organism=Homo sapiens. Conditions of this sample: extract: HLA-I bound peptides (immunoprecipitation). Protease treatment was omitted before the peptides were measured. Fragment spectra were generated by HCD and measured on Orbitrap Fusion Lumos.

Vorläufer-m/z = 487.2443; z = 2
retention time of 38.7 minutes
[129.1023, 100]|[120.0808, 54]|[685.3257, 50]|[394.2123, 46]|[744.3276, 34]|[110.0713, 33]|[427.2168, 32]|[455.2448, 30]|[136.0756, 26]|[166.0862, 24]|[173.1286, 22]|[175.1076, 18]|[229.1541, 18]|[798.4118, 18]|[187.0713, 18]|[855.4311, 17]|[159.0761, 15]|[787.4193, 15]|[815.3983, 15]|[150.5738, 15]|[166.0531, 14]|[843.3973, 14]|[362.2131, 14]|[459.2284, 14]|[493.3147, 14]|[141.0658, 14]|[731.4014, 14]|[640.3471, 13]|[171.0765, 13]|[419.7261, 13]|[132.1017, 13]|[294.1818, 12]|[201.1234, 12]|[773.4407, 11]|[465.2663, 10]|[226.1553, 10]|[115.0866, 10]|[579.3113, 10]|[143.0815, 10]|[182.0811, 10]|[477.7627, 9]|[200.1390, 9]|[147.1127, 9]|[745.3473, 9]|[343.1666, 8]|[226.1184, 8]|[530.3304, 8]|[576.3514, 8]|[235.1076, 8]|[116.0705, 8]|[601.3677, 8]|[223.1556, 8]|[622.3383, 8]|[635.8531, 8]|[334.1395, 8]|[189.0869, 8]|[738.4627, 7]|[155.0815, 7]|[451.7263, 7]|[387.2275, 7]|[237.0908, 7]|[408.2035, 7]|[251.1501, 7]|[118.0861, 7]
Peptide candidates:
* ADFM[+15.9949]AKKF - 0.99
PTMs: oxidation on M4; Intensity explained: 28%; Backbone bonds with an ion: 6 of 7; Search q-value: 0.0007; Observed mass: 972.474 Da; Residues the ladder does not order: A5-K6
Identified fragments:
120.0808,imm(F)
159.0761,a2
166.0862,y1
187.0713,b2
294.1818,y2
334.1395,b3
362.2131,y6-CH4SO 2+
394.2123,y6 2+
419.7261,y7-CH4SO 2+
451.7263,y7 2+
455.2448,precursor-CH4SO 2+
493.3147,y4
576.3514,y5-CH4SO
640.3471,y5
787.4193,y6